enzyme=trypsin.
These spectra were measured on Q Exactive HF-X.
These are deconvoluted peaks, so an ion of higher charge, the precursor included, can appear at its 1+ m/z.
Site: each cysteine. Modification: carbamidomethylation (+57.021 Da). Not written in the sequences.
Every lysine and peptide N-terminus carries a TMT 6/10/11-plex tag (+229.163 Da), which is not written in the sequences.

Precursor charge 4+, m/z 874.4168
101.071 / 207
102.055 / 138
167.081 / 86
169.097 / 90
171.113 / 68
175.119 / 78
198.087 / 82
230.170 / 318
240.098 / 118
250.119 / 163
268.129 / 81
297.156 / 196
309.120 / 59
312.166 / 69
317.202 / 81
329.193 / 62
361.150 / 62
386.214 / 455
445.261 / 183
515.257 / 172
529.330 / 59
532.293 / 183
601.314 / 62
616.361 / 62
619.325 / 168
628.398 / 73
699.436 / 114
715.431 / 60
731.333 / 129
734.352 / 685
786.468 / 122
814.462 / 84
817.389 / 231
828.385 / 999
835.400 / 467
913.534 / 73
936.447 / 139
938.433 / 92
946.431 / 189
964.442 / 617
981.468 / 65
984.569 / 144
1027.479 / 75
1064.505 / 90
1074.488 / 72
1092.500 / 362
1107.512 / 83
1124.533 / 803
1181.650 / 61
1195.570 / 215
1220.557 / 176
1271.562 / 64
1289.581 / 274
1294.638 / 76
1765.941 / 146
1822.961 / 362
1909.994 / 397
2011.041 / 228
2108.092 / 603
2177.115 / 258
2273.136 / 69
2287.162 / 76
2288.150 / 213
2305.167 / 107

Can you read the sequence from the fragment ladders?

Neutral precursor mass: 3493.638 Da, from m/z 874.4168 at charge 4+.

y series, read from the C-terminus, beginning at water plus a proton (19.018):
y1 175.119: +156.101 = R
y3 329.193: +154.074 = possibly G + P (order not shown)
y4 386.214: +57.021 = G
y5 515.257: +129.043 = E
y7 731.333: +216.076 = possibly D + T, or E + S (order not shown)
y8 828.385: +97.052 = P
y10 1027.479: +199.094 = possibly A + Q (order not shown)
y11 1124.533: +97.054 = P
y12 1195.570: +71.037 = A
y13 1294.638: +99.068 = V
y? 1765.941: +471.303 = possibly K(+229.16) + N (order not shown)
y? 1822.961: +57.020 = G
y? 1909.994: +87.033 = S
y? 2011.041: +101.047 = T
y? 2108.092: +97.051 = P
Step from the final y ion to the whole peptide (MH+): 1386.55 = unidentified residues

Beginning at a proton (1.007), read the b ions from the N-terminus:
b1 317.202: +316.195 = S with the terminal +229.16
b2 445.261: +128.059 = Q
b3 532.293: +87.032 = S
b4 619.325: +87.032 = S
b5 734.352: +115.027 = D
b6 835.400: +101.048 = T
b7 964.442: +129.042 = E
b8 1092.500: +128.058 = Q
b9 1220.557: +128.057 = Q

b 1220.557 plus y 2108.092 differs from the neutral mass plus two protons by 167.00 = S(+79.97)

Together the steps give SQSSDTEQQS[+79.9663]PTSG<gap 471.303>VAP<gap 199.094>P<gap 216.076>EG<gap 154.074>R, with each open stretch written as its mass.

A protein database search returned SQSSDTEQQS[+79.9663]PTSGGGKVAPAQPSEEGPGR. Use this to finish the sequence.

471.303 = GGK[+229.1629] (calculated 471.301)
199.094 = AQ (calculated 199.096)
216.076 = SE (calculated 216.075)
154.074 = PG (calculated 154.074)
Whole peptide: calculated 3493.636 Da, measured 3493.638.

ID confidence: 98%
Labelled peaks: 101.071 -> imm Q, 102.055 -> imm E, 169.097 -> internal AP, 171.113 -> internal VA, 175.119 -> y1+, 230.170 -> cleaved tag, 297.156 -> internal PAQ, 312.166 -> y3-NH3+, 317.202 -> b1+, 329.193 -> y3+, 386.214 -> y4+, 445.261 -> b2+, 515.257 -> y5+, 529.330 -> internal GGGK, 532.293 -> b3+, 601.314 -> b4-H2O+, 619.325 -> b4+, 731.333 -> y7+, 734.352 -> b5+, 817.389 -> b6-H2O+, 828.385 -> y8+, 835.400 -> b6+, 936.447 -> a7+, 938.433 -> y9-H2O+, 946.431 -> b7-H2O+, 964.442 -> b7+, 1027.479 -> y10+, 1064.505 -> a8+, 1074.488 -> b8-H2O+, 1092.500 -> b8+, 1107.512 -> y11-NH3+, 1124.533 -> y11+, 1195.570 -> y12+, 1220.557 -> b9+, 1289.581 -> b10-H3PO4+, 1294.638 -> y13+, 1765.941 -> y16+, 1822.961 -> y17+, 1909.994 -> y18+, 2011.041 -> y19+, 2108.092 -> y20+, 2177.115 -> y21-H3PO4+, 2273.136 -> b19-H3PO4+, 2305.167 -> y22-H3PO4+